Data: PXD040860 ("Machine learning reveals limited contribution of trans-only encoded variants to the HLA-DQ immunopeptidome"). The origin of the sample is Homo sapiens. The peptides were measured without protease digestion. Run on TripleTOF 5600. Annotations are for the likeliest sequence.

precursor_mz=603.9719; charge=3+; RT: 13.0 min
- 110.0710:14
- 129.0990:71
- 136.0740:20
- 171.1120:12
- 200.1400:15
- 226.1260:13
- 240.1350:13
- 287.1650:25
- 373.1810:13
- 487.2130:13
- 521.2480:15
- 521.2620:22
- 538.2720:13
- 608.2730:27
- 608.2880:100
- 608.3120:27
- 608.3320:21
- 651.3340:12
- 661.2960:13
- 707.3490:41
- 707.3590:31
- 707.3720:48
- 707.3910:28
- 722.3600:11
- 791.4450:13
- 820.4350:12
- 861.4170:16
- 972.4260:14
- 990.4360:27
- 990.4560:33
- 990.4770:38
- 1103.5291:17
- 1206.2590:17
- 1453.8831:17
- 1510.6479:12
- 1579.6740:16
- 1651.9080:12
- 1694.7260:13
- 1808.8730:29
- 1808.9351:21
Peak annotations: 521.2620 -> y5; 608.2880 -> y6; 707.3590 -> y7; 820.4350 -> y8; 861.4170 -> b8; 990.4560 -> b9; 1103.5291 -> b10; 972.4260 -> b9-H2O; 487.2130 -> b9-NH3^2
Peptide: LSKNSLDCEIVSAKSSE [0.90]
Mods: none
Calculated mass: 1808.8826 Da
Mass error: +6.2 ppm
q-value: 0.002
Protein match: Adenylyl cyclase-associated protein 1 (CAP1, Q01518)
Observed mass: 1808.894 Da
Order not shown by the fragments: L1-C8, A13-E17